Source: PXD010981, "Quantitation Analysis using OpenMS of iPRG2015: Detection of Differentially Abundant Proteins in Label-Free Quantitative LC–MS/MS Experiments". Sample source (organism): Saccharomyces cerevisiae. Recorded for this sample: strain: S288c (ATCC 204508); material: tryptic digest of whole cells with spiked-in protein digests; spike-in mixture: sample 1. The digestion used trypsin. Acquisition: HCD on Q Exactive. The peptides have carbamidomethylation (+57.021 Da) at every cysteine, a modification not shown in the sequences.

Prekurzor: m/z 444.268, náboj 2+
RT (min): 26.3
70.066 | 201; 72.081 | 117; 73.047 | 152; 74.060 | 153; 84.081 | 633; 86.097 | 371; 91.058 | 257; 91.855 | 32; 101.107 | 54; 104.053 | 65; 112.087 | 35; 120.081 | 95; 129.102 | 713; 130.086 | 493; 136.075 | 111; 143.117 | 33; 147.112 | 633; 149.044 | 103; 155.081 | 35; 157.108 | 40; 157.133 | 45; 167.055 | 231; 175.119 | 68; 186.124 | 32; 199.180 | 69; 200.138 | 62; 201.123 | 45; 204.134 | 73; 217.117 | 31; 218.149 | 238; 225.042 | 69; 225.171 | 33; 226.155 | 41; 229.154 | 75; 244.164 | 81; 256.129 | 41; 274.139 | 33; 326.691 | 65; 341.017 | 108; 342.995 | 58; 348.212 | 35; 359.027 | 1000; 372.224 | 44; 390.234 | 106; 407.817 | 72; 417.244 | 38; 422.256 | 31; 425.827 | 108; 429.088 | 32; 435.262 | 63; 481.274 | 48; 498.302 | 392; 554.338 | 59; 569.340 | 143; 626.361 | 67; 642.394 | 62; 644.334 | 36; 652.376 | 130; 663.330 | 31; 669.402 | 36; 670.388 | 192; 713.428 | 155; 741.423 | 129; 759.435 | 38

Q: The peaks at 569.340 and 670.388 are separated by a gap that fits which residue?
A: The match is threonine (T): gap 101.048, residue mass 101.048.

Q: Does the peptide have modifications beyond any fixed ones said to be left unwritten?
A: The answer is no.

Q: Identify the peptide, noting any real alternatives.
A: RLLDATAK
Reliability: 99%

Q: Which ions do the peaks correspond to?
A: y1 +K = 147.112; y2 +A = 218.149; y4 +AT = 390.234; b4 = 498.302; b5 +A = 569.340; b6 +T = 670.388; b7 +A = 741.423; y1-18 = 129.102; y1-17 = 130.086; y2-18 = 200.138; y2-17 = 201.123; y4-18 = 372.224; b4-17 = 481.274; b6-18 = 652.376; b6-18(2+) = 326.691; a6 = 642.394; a7 = 713.428; parent-18(2+) = 435.262; imm. T = 74.060; imm. K-17 = 84.081; imm. L/I = 86.097; imm. K = 101.107; imm. R-17 = 112.087

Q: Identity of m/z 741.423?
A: m/z 741.423 corresponds to b7, i.e. the first 7 residues (RLLDATA), charge 1+.

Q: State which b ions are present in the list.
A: b4, b5, b6 and b7.